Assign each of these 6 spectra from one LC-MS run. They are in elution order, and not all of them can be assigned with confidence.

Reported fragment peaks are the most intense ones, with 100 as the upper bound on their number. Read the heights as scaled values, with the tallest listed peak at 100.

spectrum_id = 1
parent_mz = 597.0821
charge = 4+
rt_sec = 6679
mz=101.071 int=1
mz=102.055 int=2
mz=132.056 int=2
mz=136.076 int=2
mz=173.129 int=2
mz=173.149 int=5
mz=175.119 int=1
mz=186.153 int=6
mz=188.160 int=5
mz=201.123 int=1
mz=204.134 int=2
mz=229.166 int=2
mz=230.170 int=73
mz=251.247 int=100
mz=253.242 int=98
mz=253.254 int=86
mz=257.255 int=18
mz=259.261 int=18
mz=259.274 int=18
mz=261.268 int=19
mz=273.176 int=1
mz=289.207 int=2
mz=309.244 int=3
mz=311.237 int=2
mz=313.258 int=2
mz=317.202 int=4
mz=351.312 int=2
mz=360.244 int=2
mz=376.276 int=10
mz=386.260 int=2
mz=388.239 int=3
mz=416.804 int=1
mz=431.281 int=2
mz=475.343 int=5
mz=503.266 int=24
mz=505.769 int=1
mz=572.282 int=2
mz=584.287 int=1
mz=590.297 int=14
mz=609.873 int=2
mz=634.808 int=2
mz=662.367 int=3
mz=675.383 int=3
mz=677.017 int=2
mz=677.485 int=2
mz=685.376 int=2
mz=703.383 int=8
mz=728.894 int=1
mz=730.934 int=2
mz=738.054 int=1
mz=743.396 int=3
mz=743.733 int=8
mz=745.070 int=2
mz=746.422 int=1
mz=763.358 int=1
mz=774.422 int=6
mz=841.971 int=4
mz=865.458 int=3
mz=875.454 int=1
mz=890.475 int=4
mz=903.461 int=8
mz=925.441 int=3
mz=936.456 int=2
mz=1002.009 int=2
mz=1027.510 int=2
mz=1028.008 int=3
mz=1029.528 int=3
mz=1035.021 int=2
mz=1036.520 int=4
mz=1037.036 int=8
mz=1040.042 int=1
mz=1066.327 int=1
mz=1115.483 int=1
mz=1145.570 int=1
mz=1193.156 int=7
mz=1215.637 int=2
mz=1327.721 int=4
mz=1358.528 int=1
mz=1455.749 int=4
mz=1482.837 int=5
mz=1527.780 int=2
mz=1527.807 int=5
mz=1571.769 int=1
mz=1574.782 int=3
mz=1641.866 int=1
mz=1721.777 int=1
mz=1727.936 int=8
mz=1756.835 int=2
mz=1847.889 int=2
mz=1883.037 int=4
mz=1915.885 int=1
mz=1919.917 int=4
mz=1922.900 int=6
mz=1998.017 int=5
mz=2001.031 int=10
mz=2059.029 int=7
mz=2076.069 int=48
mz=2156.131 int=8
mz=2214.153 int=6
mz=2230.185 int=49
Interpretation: (+229.16)-SADSLAEIEEQEK(+229.16)VK(+229.16), carrying a sodium ion in place of a proton (+21.982 Da) at an undetermined site
Match probability: 40%
Marked peaks: 101.071 -> Imm-Q | 102.055 -> Imm-E | 230.170 -> intact tag | 289.207 -> a1+ | 317.202 -> b1+ | 360.244 -> a2+ | 376.276 -> y1+ | 388.239 -> b2+ | 416.804 -> y3++ | 475.343 -> y2+ | 503.266 -> b3+ | 572.282 -> b4-H2O+ | 590.297 -> b4+ | 609.873 -> y6++ | 675.383 -> a5+ | 703.383 -> b5+ | 746.422 -> a6+ | 774.422 -> b6+ | 841.971 -> y10++ | 903.461 -> b7+ | 1193.156 -> prec++ | 1883.037 -> y12+

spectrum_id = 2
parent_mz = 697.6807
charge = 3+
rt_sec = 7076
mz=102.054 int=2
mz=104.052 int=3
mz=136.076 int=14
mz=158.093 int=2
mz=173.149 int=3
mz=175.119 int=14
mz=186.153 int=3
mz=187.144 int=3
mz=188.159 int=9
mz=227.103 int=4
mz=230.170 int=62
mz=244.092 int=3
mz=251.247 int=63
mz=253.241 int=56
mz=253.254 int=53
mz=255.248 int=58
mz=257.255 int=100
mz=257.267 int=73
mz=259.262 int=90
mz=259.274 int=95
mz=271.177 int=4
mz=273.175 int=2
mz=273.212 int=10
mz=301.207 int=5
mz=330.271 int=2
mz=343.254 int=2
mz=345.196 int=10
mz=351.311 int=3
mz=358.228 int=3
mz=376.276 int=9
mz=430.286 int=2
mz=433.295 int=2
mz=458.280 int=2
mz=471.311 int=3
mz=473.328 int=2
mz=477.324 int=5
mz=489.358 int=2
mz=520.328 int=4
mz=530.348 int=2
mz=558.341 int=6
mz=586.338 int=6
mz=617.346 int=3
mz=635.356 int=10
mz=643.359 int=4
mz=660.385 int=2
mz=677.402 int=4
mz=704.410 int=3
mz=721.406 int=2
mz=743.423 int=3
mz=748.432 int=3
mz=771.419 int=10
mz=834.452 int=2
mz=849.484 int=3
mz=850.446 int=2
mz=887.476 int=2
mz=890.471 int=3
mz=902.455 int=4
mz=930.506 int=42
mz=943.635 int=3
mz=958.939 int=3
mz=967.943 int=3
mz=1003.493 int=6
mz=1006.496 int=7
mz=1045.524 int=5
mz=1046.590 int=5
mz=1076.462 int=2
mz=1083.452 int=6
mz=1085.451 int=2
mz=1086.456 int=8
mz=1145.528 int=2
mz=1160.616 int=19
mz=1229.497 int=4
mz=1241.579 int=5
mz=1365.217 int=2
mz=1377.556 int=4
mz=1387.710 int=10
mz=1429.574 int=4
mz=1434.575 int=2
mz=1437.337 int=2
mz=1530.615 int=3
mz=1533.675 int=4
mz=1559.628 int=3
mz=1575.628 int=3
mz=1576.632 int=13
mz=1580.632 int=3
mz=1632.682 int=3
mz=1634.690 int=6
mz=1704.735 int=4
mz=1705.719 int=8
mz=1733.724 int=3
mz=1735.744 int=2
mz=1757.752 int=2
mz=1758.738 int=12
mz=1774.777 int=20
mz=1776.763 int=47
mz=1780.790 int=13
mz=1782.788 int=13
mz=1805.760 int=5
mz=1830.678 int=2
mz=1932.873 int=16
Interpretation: (+229.16)-AGSIYEYSYEAETK(+229.16) plus a sodium ion in place of a proton (+21.982 Da), site not determined
Match probability: 35%
Marked peaks: 102.054 -> Imm-E | 136.076 -> Imm-Y | 230.170 -> intact tag | 273.212 -> a1+ | 301.207 -> b1+ | 358.228 -> b2+ | 376.276 -> y1+ | 477.324 -> y2+ | 530.348 -> a4+ | 558.341 -> b4+ | 660.385 -> y4-NH3+ | 677.402 -> y4+ | 721.406 -> b5+ | 850.446 -> b6+ | 1241.579 -> y8+ | 1533.675 -> y10+

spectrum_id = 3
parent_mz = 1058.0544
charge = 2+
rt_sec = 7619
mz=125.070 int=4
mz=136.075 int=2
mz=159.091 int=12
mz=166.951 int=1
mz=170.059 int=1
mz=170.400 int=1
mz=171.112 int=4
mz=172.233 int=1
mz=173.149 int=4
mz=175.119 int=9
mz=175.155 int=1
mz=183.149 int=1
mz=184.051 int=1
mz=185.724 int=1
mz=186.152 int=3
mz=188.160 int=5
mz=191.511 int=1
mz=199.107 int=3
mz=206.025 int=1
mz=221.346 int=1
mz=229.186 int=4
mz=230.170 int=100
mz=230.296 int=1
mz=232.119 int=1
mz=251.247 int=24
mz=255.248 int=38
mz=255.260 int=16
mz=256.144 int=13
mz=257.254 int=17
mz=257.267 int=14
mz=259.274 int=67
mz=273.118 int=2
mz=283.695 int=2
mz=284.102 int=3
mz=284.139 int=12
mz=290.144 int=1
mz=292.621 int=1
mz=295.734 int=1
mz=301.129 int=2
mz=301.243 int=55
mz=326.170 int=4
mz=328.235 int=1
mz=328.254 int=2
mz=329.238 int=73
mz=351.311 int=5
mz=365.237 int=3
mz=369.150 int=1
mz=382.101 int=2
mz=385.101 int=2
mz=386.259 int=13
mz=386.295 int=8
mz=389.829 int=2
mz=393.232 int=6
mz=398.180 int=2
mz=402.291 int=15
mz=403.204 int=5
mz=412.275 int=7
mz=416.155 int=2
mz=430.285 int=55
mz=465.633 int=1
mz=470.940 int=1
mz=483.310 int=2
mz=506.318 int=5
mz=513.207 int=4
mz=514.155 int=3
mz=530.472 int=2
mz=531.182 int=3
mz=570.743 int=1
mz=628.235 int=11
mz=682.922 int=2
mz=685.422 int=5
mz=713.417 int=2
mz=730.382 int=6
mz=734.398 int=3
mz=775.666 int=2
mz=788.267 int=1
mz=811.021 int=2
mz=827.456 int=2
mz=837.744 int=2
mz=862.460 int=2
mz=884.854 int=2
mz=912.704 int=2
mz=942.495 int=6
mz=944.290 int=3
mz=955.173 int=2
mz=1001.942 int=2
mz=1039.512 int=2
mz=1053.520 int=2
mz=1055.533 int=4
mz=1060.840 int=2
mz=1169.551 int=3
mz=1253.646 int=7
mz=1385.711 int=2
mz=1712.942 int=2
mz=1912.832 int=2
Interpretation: (+229.16)-YINNQPTPIDIVNNN(+0.98)R
Match probability: 35%
Lower-ranked matches: (+229.16)-YINNQPTPIDIVN(+0.98)NNR, 25%
Marked peaks (best match): 136.075 -> Imm-Y | 175.119 -> y1+ | 230.170 -> intact tag | 273.118 -> y2-NH3+ | 290.144 -> y2+ | 365.237 -> a1+ | 393.232 -> b1+ | 506.318 -> b2+ | 730.382 -> y6+ | 734.398 -> b4+ | 862.460 -> b5+ | 942.495 -> b6-NH3+ | 1055.533 -> y9+ | 1253.646 -> y11+ | 1385.711 -> b10+

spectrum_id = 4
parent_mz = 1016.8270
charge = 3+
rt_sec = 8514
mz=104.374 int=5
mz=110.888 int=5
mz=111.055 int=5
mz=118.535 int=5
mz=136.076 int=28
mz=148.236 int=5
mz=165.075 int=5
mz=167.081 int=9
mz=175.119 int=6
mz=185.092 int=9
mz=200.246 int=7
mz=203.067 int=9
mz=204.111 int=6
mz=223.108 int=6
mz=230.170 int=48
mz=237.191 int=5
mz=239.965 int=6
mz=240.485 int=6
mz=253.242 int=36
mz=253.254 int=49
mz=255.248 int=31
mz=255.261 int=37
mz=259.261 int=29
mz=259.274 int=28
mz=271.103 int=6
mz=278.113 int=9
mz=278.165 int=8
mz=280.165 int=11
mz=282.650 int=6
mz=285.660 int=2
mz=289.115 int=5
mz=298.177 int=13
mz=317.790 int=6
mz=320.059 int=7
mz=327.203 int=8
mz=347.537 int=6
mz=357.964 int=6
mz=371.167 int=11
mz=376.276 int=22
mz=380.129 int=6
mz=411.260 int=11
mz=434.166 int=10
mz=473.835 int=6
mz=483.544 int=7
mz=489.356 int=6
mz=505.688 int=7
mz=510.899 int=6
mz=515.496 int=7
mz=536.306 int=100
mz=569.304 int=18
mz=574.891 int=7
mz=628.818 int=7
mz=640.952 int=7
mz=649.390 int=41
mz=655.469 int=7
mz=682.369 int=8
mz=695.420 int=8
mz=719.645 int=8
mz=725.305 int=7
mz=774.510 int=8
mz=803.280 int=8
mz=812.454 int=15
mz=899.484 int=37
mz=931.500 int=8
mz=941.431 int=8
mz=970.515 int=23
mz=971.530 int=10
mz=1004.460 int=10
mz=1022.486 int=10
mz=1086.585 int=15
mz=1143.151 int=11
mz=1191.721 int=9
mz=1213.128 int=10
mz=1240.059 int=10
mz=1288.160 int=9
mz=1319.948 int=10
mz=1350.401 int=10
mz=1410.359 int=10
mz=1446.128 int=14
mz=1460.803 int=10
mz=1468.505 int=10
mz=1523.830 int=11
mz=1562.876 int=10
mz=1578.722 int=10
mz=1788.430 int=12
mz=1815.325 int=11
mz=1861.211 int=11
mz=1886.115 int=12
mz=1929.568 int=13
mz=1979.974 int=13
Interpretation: YGGSSVSSPSLIVNAAEESDQASYIC(+57.02)K(+229.16)
Match probability: 90%
Formula: C127[13C]4H207N32[15N]O48S | Protein match: Hemicentin (MGAL_10B047027, A0A8B6FU41)
Marked peaks: 136.076 -> Imm-Y | 230.170 -> intact tag | 278.113 -> b3+ | 280.165 -> internal-PSL-H2O | 289.115 -> internal-GGSS | 298.177 -> internal-PSL | 327.203 -> internal-IVN | 376.276 -> y1+ | 411.260 -> internal-PSLI | 434.166 -> b5-H2O+ | 536.306 -> y2+ | 649.390 -> y3+ | 725.305 -> b8+ | 812.454 -> y4+ | 899.484 -> y5+ | 970.515 -> y6+ | 1004.460 -> b11-H2O+ | 1022.486 -> b11+

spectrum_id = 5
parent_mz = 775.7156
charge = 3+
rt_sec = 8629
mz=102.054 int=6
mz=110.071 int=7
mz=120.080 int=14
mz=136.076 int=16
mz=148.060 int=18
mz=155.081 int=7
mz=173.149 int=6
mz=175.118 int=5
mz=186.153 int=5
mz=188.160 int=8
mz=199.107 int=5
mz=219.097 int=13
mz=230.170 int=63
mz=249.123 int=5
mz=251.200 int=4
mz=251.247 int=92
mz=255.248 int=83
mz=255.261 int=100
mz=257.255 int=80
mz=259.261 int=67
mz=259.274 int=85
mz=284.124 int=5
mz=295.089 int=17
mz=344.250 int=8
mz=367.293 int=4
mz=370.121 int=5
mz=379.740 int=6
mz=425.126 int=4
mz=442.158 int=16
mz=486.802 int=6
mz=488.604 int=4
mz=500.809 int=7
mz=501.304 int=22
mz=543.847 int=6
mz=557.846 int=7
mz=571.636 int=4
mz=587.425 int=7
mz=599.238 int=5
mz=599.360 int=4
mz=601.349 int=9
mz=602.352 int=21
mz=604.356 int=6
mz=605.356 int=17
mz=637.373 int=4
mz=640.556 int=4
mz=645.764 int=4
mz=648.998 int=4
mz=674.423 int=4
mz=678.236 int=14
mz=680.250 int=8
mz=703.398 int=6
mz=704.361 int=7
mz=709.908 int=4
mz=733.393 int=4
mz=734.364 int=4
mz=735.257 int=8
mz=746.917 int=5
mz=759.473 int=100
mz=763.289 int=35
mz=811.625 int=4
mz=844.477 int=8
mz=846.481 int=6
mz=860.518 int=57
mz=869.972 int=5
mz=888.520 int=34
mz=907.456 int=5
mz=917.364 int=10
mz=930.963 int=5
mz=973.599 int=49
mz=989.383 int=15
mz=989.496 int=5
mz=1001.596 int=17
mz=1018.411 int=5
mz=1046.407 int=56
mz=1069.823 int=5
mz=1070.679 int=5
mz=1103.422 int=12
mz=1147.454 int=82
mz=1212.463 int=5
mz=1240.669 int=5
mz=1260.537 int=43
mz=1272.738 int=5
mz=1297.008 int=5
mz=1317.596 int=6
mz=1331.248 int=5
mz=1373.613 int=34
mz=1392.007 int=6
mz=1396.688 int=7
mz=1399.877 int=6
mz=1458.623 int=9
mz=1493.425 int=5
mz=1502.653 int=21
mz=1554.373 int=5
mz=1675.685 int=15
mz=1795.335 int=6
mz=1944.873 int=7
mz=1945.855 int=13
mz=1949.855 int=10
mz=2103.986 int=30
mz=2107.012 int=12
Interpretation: (+229.16)-K(+229.16)GDEIITGPEM(+15.99)YFEAE with a sodium ion in place of a proton (+21.982 Da) (unlocalised)
Match probability: 90%
Protein match: Hemicentin (MGAL_10B047027, A0A8B6FU41)
Marked peaks: 102.054 -> Imm-E | 120.080 -> Imm-F | 136.076 -> Imm-Y | 148.060 -> y1+ | 219.097 -> y2+ | 230.170 -> intact tag | 370.121 -> y3+ | 501.304 -> b5++ | 557.846 -> b6++ | 587.425 -> b1+ | 599.360 -> b7-H2O++ | 680.250 -> y5+ | 759.473 -> b3+ | 763.289 -> y6-CH4SO+ | 860.518 -> a4+ | 888.520 -> b4+ | 973.599 -> a5+ | 989.383 -> y8-CH4SO+ | 1001.596 -> b5+ | 1046.407 -> y9-CH4SO+ | 1147.454 -> y10-CH4SO+ | 1260.537 -> y11-CH4SO+ | 1272.738 -> b8+ | 1373.613 -> y12-CH4SO+ | 1502.653 -> y13-CH4SO+ | 2107.012 -> b14+

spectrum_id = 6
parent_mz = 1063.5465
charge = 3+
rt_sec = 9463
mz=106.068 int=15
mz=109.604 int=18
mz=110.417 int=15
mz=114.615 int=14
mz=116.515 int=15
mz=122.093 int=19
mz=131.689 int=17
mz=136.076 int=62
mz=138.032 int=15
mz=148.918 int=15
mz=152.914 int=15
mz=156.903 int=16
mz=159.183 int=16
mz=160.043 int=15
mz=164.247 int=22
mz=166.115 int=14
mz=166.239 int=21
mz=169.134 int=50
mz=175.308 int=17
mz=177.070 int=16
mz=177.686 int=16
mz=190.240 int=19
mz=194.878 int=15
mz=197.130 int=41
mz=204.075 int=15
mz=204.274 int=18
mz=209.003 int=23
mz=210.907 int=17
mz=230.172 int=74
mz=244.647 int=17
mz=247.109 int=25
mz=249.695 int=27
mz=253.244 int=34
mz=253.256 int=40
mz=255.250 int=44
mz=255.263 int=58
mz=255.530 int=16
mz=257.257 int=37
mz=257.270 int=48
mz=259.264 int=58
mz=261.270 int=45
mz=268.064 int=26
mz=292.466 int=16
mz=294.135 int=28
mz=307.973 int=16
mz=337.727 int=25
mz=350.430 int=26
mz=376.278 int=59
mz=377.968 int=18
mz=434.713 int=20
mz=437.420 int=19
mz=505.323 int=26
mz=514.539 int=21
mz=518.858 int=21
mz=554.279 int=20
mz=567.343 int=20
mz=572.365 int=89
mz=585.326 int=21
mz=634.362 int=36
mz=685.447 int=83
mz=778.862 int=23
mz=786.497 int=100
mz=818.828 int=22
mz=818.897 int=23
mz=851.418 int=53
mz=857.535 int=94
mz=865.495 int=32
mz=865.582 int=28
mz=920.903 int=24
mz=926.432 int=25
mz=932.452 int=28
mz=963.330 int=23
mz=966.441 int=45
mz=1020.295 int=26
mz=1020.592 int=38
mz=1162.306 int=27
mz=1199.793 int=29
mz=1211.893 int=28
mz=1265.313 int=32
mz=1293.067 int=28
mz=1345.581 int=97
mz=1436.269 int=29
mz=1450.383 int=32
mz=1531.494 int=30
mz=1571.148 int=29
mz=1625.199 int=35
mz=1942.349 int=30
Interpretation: (+229.16)-IQTITAYTAVNEPVLSYEDGC(+57.02)EEK(+229.16)
Match probability: 90%
Formula: C134[13C]8H224N30[15N]2O48S | Protein match: Multifunctional fusion protein (MGAL_10B087432, A0A8B6HF71)
Marked peaks: 136.076 -> Imm-Y | 230.172 -> intact tag | 244.647 -> y2-NH3++ | 376.278 -> y1+ | 505.323 -> y2+ | 572.365 -> b3+ | 634.362 -> y3+ | 685.447 -> b4+ | 786.497 -> b5+ | 818.897 -> y12-H2O++ | 851.418 -> y5+ | 857.535 -> b6+ | 966.441 -> y6+ | 1020.592 -> b7+ | 1345.581 -> y9+

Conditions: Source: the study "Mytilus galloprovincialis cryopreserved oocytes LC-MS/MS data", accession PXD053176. The origin of the sample is Mytilus galloprovincialis. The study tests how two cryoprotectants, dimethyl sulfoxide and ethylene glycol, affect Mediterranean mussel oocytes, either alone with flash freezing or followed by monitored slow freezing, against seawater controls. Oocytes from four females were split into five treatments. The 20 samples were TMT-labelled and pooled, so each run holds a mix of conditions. Digestion was done with trypsin. Data acquired on LTQ Orbitrap Elite.